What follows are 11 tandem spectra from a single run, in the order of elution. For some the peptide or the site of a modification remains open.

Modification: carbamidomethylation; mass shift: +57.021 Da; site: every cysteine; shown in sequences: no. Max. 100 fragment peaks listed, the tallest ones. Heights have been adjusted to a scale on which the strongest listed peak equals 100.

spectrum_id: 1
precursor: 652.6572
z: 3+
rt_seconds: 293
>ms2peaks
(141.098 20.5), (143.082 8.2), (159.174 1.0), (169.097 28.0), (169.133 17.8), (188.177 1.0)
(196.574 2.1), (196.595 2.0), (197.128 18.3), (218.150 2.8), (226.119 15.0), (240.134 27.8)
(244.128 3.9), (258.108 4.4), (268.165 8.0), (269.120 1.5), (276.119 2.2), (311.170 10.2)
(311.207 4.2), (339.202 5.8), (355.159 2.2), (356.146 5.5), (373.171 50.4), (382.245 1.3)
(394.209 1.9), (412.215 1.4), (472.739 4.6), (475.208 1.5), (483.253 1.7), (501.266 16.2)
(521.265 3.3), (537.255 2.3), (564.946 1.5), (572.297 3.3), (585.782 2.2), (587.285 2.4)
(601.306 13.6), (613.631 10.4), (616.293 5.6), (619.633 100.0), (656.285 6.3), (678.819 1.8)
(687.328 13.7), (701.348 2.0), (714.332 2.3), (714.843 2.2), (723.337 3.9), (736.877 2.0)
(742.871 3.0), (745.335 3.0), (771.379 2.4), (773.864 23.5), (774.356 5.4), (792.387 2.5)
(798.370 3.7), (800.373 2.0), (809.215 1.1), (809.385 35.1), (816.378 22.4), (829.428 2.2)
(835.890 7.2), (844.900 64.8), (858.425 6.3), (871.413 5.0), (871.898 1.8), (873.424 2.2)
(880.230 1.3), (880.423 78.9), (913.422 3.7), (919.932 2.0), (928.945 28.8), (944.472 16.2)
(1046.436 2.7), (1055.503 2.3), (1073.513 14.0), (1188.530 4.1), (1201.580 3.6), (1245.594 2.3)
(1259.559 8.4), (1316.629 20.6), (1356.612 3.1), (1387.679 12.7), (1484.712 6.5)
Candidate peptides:
1. VPAAATEDKEKEADKPQE [very strong, 99%]
Stretches of unproven order: Q17-E18
Peak labels: 143.082 = int AA | 169.097 = int PA | 169.133 = a2 | 197.128 = b2 | 226.119 = int PQ | 240.134 = int PAA | 244.128 = int DK | 258.108 = y2-18 | 268.165 = b3 | 276.119 = y2 | 311.170 = int PAAA | 311.207 = a4 | 339.202 = b4 | 355.159 = y3-18 | 356.146 = y3-17 | 373.171 = y3 | 412.215 = int ADKP | 472.739 = y8^2+ | 483.253 = y4-18 | 501.266 = y4 | 537.255 = y9^2+ | 587.285 = y16^3+ | 601.306 = y10^2+ | 616.293 = y5 | 619.633 = y17^3+ | 687.328 = y6 | 714.332 = y12-18^2+ | 723.337 = y12^2+ | 773.864 = y13^2+ | 798.370 = y7-18 | 800.373 = y14-18^2+ | 809.385 = y14^2+ | 816.378 = y7 | 835.890 = y15-18^2+ | 844.900 = y15^2+ | 871.413 = y16-18^2+ | 871.898 = y16-17^2+ | 880.423 = y16^2+ | 919.932 = y17-18^2+ | 928.945 = y17^2+ | 944.472 = y8 | 1055.503 = y9-18 | 1073.513 = y9 | 1316.629 = y11

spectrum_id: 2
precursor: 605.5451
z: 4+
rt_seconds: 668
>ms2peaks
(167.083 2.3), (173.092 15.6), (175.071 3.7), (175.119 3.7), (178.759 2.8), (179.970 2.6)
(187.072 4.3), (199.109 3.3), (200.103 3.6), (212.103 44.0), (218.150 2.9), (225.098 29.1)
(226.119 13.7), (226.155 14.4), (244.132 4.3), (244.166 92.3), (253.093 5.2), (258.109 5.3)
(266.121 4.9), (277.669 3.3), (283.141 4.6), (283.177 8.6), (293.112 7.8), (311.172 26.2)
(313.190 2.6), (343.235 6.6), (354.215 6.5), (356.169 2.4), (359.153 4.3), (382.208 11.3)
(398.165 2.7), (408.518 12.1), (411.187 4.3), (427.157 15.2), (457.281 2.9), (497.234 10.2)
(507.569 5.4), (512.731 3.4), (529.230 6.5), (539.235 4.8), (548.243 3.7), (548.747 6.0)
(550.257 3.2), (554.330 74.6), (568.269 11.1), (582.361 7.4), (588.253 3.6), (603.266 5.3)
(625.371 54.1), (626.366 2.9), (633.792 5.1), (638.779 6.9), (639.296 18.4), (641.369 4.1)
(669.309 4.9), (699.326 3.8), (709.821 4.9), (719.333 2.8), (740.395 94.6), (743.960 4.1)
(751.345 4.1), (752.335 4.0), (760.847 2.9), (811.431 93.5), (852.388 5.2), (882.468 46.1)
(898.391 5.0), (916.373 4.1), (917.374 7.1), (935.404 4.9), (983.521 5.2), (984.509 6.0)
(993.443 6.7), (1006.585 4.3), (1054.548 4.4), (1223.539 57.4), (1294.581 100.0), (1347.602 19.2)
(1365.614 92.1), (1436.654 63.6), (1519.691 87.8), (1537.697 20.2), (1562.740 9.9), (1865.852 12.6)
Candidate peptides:
1. HSSDKGSTHSAQAAATAADAPNVPK [very strong, 99%]
Stretches of unproven order: H1-S2, S3-D4, K5-S10, P24-K25
Peak labels: 173.092 = int AT | 175.071 = int SS | 187.072 = int AD | 200.103 = int AQ | 212.103 = int PN | 225.098 = b2 | 226.155 = y2-18 | 244.166 = y2 | 258.109 = int AAD | 277.669 = y5^2+ | 283.141 = int APN | 311.172 = int PNV | 313.190 = y6^2+ | 343.235 = y3 | 359.153 = int TAAD | 382.208 = int APNV | 398.165 = int DAPN | 408.518 = b12^3+ | 427.157 = b4 | 457.281 = y4 | 512.731 = b10^2+ | 539.235 = b11-18^2+ | 548.243 = b11^2+ | 554.330 = y5 | 603.266 = b12-18^2+ | 625.371 = y6 | 709.821 = b15-18^2+ | 740.395 = y7 | 760.847 = b16-17^2+ | 811.431 = y8 | 882.468 = y9 | 983.521 = y10 | 1054.548 = y11 | 1223.539 = b12 | 1294.581 = b13 | 1347.602 = b14-18 | 1365.614 = b14 | 1436.654 = b15 | 1519.691 = b16-18 | 1537.697 = b16 | 1865.852 = b20

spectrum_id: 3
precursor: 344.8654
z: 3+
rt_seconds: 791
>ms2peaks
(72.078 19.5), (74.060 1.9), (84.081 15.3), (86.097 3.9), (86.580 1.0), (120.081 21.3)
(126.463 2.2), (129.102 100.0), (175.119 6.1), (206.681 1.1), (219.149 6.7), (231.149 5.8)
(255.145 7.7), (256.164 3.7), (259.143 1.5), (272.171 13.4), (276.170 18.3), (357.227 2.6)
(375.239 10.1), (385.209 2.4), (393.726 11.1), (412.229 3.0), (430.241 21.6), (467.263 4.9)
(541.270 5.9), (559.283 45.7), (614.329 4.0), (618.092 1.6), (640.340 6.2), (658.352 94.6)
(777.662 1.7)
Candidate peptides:
1. VFKVEGTPR [very strong, 99%]
Stretches of unproven order: G6-T7
Peak labels: 74.060 = imm T | 84.081 = imm K-17 | 120.081 = imm F | 175.119 = y1 | 219.149 = a2 | 255.145 = y2-17 | 272.171 = y2 | 276.170 = int FK | 357.227 = b3-18 | 375.239 = b3 | 385.209 = y7-17^2+ | 393.726 = y7^2+ | 412.229 = y4-18 | 430.241 = y4 | 467.263 = y8^2+ | 541.270 = y5-18 | 559.283 = y5 | 640.340 = y6-18 | 658.352 = y6

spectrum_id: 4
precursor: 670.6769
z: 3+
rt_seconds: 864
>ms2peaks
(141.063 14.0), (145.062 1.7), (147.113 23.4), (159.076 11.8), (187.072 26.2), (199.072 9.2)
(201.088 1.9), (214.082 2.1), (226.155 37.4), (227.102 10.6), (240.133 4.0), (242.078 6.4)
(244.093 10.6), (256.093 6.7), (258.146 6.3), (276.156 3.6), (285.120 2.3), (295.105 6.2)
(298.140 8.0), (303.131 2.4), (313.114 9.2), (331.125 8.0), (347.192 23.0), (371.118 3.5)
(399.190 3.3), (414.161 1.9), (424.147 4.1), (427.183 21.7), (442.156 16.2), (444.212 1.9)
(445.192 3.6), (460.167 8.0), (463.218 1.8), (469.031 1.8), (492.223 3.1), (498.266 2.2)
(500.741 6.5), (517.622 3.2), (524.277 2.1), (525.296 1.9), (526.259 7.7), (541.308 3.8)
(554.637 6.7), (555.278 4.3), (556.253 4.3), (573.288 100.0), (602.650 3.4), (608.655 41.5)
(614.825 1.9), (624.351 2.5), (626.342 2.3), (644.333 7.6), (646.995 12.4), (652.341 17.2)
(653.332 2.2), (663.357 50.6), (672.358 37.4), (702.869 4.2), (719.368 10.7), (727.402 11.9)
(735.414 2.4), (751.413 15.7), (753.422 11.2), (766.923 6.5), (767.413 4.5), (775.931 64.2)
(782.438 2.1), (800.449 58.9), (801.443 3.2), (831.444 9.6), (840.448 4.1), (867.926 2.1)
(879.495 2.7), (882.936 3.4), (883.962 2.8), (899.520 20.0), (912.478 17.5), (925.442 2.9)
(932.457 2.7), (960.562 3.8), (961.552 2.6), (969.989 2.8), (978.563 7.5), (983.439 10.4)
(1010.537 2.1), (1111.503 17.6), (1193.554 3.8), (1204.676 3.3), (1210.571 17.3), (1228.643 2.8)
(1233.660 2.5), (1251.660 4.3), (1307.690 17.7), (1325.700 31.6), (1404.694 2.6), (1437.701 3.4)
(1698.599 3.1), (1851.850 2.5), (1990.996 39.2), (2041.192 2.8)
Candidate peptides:
1. ADGSEPKPSNQVKVPEAEK [very strong, 99%]
Stretches of unproven order: S9-N10, P15-E16
Peak labels: 145.062 = int GS | 147.113 = y1 | 159.076 = a2 | 187.072 = b2 | 201.088 = int EA | 226.155 = int PK | 227.102 = int EP | 244.093 = b3 | 258.146 = y2-18 | 276.156 = y2 | 298.140 = int PEA | 303.131 = a4 | 313.114 = b4-18 | 331.125 = b4 | 347.192 = y3 | 427.183 = int PEAE | 442.156 = b5-18 | 460.167 = b5 | 492.223 = b10^2+ | 526.259 = int PSNQV | 555.278 = y5-18 | 556.253 = b11^2+ | 573.288 = y5 | 608.655 = y17^3+ | 614.825 = y11^2+ | 646.995 = y18^3+ | 652.341 = int PKPSNQ | 663.357 = y12^2+ | 672.358 = y6 | 719.368 = b14^2+ | 727.402 = y13^2+ | 766.923 = y14-18^2+ | 767.413 = y14-17^2+ | 775.931 = y14^2+ | 782.438 = y7-18 | 800.449 = y7 | 831.444 = y15-18^2+ | 840.448 = y15^2+ | 867.926 = b17^2+ | 883.962 = y16^2+ | 899.520 = y8 | 912.478 = y17^2+ | 932.457 = b18^2+ | 969.989 = y18^2+ | 983.439 = b10 | 1010.537 = y9-17 | 1111.503 = b11 | 1193.554 = b12-17 | 1210.571 = b12 | 1228.643 = y11 | 1307.690 = y12-18 | 1325.700 = y12

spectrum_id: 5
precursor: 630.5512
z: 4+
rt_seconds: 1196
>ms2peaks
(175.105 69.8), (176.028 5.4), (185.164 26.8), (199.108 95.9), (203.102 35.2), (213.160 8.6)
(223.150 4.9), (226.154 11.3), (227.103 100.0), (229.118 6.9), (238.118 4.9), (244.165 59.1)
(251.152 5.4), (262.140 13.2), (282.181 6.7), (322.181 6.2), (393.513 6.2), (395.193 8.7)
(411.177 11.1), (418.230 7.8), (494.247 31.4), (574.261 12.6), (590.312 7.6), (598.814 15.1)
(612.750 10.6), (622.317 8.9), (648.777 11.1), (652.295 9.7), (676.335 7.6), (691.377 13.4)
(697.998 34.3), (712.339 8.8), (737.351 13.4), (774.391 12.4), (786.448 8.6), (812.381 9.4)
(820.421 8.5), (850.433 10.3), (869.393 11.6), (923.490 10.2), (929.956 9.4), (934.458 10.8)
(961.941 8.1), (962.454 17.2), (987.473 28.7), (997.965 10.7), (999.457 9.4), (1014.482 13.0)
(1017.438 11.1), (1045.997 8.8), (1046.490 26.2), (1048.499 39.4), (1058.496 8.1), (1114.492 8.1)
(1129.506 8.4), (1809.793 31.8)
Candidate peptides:
1. TTPEPAIGDDKDTEM(+15.99)KEQVSSPK [strong, 90%]
Stretches of unproven order: P3-E4, P5-A6, G8-K16, E17-V19, P22-K23
Peak labels: 175.105 = a2 | 203.102 = b2 | 226.154 = y2-18 | 244.165 = y2 | 282.181 = int PAI | 395.193 = int PEPA | 418.230 = y4 | 774.391 = y7 | 929.956 = y17-64^2+ | 961.941 = y17^2+ | 1045.997 = y19^2+ | 1129.506 = b21-18^2+ | 1809.793 = y16

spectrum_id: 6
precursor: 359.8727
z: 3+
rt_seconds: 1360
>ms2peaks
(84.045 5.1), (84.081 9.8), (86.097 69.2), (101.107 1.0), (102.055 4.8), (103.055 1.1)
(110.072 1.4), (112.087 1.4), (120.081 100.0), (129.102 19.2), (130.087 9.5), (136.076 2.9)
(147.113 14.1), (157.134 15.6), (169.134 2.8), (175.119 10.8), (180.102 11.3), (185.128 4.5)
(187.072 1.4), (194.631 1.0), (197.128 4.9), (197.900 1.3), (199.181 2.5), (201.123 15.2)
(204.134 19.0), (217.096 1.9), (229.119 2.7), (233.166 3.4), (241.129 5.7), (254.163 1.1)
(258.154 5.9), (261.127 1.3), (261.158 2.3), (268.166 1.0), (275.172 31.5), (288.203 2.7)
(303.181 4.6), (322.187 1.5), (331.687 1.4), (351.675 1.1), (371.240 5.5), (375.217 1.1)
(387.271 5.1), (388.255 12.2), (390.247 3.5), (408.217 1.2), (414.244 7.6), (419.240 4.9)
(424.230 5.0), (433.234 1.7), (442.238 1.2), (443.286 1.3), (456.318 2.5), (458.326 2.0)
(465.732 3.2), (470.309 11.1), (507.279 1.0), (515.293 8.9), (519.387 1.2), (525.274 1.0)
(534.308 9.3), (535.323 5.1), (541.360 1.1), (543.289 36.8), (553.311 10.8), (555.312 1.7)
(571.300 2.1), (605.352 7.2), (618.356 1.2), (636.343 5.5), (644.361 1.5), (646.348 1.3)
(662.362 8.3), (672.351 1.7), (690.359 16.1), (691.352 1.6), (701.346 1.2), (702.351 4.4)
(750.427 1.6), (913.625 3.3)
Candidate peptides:
1. TRVGEFLAGK [very strong, 99%]
Stretches of unproven order: T1-R2, V3-G4
Peak labels: 84.045 = imm E-18 | 84.081 = imm K-17 | 86.097 = imm L/I | 101.107 = imm K | 102.055 = imm E | 112.087 = imm R-17 | 120.081 = imm F | 129.102 = y1-18 | 130.087 = y1-17 | 147.113 = y1 | 157.134 = int LA-28 | 185.128 = int LA | 187.072 = int GE | 194.631 = y4^2+ | 204.134 = y2 | 233.166 = int FL-28 | 241.129 = b2-17 | 258.154 = b2 | 261.158 = int FL | 268.166 = y5^2+ | 275.172 = y3 | 388.255 = y4 | 414.244 = b4 | 442.238 = int RVGE | 515.293 = a5 | 525.274 = b5-18 | 535.323 = y5 | 543.289 = b5 | 662.362 = a6 | 672.351 = b6-18 | 690.359 = b6

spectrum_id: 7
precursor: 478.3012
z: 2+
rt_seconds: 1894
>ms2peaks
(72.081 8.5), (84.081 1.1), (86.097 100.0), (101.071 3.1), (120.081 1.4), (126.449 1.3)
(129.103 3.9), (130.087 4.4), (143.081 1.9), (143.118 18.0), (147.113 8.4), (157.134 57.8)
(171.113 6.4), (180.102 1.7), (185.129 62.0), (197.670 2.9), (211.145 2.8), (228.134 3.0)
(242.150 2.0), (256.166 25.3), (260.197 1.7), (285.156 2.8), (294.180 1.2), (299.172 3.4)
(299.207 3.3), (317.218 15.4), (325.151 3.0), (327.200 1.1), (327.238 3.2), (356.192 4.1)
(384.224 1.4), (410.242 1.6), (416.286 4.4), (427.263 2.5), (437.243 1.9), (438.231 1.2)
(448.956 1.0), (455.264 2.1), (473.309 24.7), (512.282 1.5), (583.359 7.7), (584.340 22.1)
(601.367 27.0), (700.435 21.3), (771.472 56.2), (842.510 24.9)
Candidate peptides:
1. LAAVQGVGIK [very strong, 99%]
Stretches of unproven order: none
Peak labels: 72.081 = imm V | 84.081 = imm K-17 | 86.097 = imm L/I | 101.071 = imm Q | 129.103 = y1-18 | 130.087 = y1-17 | 143.081 = int AA | 143.118 = int AV-28 | 147.113 = y1 | 157.134 = a2 | 171.113 = int AV | 185.129 = b2 | 228.134 = int VQ | 242.150 = int AAV | 256.166 = b3 | 260.197 = y2 | 285.156 = int VQG | 299.172 = int AVQ | 299.207 = y3-18 | 317.218 = y3 | 327.200 = int GVGI | 356.192 = int AVQG | 384.224 = int VQGV | 416.286 = y4 | 473.309 = y5 | 584.340 = y6-17 | 601.367 = y6 | 700.435 = y7 | 771.472 = y8 | 842.510 = y9

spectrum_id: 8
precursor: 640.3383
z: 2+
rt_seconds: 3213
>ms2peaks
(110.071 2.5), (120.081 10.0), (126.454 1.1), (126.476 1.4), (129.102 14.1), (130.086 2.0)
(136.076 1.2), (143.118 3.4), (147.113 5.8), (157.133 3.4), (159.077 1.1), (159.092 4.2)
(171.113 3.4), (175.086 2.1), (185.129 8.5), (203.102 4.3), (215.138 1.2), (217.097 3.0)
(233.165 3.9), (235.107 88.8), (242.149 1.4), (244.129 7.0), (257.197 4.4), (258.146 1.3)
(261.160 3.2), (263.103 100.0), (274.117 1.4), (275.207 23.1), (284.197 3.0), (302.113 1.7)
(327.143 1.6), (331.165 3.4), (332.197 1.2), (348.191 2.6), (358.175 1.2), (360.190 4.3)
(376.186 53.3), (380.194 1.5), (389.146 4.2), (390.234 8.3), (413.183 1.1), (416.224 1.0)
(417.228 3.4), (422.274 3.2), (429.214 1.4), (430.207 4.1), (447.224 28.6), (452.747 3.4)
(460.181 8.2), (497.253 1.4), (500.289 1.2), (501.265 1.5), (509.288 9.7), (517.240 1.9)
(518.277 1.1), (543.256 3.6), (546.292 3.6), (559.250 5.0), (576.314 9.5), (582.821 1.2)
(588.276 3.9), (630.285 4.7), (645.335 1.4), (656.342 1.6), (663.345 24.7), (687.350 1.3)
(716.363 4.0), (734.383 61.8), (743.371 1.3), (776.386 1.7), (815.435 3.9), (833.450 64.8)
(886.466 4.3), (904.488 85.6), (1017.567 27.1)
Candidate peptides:
1. DFLAVASWDKK [very strong, 99%]
Stretches of unproven order: none
Peak labels: 120.081 = imm F | 129.102 = y1-18 | 130.086 = y1-17 | 143.118 = int AV-28 | 147.113 = y1 | 157.133 = int LA-28 | 159.077 = int AS | 159.092 = imm W | 171.113 = int AV | 185.129 = int LA | 233.165 = int FL-28 | 235.107 = a2 | 242.149 = int AVA | 244.129 = int DK | 257.197 = y2-18 | 258.146 = int VAS | 261.160 = int FL | 263.103 = b2 | 274.117 = int SW | 275.207 = y2 | 284.197 = int LAV | 302.113 = int WD | 332.197 = int FLA | 348.191 = a3 | 358.175 = b3-18 | 376.186 = b3 | 389.146 = int SWD | 390.234 = y3 | 417.228 = y7^2+ | 429.214 = b4-18 | 430.207 = int WDK | 447.224 = b4 | 452.747 = y8^2+ | 460.181 = int ASWD | 500.289 = y9-18^2+ | 509.288 = y9^2+ | 517.240 = int SWDK | 546.292 = b5 | 576.314 = y4 | 582.821 = y10^2+ | 645.335 = y5-18 | 663.345 = y5 | 734.383 = y6 | 815.435 = y7-18 | 833.450 = y7 | 904.488 = y8 | 1017.567 = y9

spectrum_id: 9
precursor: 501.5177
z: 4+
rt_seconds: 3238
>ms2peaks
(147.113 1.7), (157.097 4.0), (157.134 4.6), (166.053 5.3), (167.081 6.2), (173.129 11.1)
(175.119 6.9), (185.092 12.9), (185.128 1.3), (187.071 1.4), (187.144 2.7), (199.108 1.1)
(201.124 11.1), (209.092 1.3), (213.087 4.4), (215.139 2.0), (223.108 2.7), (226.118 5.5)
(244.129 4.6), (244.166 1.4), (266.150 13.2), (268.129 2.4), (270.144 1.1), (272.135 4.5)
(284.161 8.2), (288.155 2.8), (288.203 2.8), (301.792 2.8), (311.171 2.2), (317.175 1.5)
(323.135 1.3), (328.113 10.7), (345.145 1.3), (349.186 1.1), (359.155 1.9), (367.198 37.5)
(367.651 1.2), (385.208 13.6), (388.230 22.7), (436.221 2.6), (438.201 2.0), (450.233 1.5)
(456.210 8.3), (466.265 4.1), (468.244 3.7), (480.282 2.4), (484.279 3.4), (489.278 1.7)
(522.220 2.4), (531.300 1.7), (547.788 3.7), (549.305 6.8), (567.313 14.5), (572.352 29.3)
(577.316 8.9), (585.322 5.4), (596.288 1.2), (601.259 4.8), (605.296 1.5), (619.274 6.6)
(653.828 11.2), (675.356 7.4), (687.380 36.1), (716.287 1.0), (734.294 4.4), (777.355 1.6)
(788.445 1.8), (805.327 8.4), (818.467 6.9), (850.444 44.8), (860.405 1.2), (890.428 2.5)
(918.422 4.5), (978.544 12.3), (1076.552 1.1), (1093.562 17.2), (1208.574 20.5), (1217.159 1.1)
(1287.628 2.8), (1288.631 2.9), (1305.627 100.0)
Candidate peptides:
1. VTPSVTIPDDKYDALVNR [very strong, 99%]
Stretches of unproven order: V1-T2, P3-S4, A14-L15, V16-N17
Peak labels: 157.097 = int PS-28 | 157.134 = int AL-28 | 167.081 = int PS-18 | 173.129 = a2 | 175.119 = y1 | 185.092 = int PS | 185.128 = int AL | 187.071 = int DA | 187.144 = int TI-28 | 199.108 = int TP | 201.124 = b2 | 213.087 = int PD | 215.139 = int TI | 244.129 = int DK | 266.150 = int PSV-18 | 270.144 = int SVT-18 | 272.135 = y2-17 | 284.161 = int PSV | 288.155 = int SVT | 328.113 = int PDD | 359.155 = int DDK | 367.198 = b4-18 | 385.208 = b4 | 388.230 = y3 | 456.210 = int PDDK | 466.265 = b5-18 | 484.279 = b5 | 522.220 = int DDKY | 567.313 = b6-18 | 572.352 = y5 | 577.316 = b11^2+ | 585.322 = b6 | 596.288 = y10-17^2+ | 619.274 = int PDDKY | 687.380 = y6 | 850.444 = y7 | 978.544 = y8 | 1076.552 = y9-17 | 1093.562 = y9 | 1208.574 = y10 | 1287.628 = y11-18 | 1288.631 = y11-17 | 1305.627 = y11

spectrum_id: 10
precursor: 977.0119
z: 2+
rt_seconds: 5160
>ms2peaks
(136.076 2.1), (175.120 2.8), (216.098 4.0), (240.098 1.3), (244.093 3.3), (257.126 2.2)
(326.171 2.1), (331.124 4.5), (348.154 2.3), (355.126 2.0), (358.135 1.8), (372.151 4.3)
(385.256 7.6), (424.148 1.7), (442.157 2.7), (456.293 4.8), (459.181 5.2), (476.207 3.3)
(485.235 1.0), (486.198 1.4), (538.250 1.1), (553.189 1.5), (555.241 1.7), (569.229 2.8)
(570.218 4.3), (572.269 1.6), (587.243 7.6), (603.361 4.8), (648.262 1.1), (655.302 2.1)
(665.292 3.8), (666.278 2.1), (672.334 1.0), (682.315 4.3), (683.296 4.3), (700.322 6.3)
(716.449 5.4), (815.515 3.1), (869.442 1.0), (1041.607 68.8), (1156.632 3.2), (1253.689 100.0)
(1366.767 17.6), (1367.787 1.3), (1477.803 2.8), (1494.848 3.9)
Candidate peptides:
1. TNDQQLPDPEVIFAPLR [very strong, 99%]
Stretches of unproven order: T1-N2, P9-E10, P15-L16
Peak labels: 175.120 = y1 | 216.098 = b2 | 244.093 = int DQ | 257.126 = int QQ | 326.171 = int LPD | 331.124 = b3 | 358.135 = int NDQ | 372.151 = int DQQ | 385.256 = y3 | 442.157 = b4-17 | 456.293 = y4 | 459.181 = b4 | 485.235 = int DQQL | 486.198 = int NDQQ | 538.250 = int PDPEV | 569.229 = b5-18 | 570.218 = b5-17 | 587.243 = b5 | 603.361 = y5 | 672.334 = a6 | 682.315 = b6-18 | 683.296 = b6-17 | 700.322 = b6 | 716.449 = y6 | 815.515 = y7 | 1041.607 = y9 | 1156.632 = y10 | 1253.689 = y11 | 1366.767 = y12 | 1477.803 = y13-17 | 1494.848 = y13

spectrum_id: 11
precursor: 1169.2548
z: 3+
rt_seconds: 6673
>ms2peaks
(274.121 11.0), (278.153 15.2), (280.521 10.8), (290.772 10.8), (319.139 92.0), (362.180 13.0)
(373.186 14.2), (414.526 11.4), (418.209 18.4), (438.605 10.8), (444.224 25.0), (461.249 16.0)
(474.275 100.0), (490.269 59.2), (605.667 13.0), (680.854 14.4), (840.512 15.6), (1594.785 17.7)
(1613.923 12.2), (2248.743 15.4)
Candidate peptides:
1. GNFVAPTLLTDVNHTMTVM(+15.99)TEETFGPVIPVMK [weak, 55%]
2. GNFVAPTLLTDVNHTM(+15.99)TVMTEETFGPVIPVMK [very weak, 5%]
Localization is not certain.
Peak labels for the leading candidate: 278.153 = y2 | 319.139 = b3 | 418.209 = b4 | 474.275 = y4 | 1594.785 = y14

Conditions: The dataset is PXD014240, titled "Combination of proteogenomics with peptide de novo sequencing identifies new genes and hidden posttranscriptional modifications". Sample origin: Sordaria macrospora. Sample details: strain: R19027 (wild type); genotype: wild type; genome: PRJNA391581; material: mycelium; time: 7 days; medium: BMM liquid medium; method: trypsin digestion, pH 8. The proteins underwent trypsin digestion.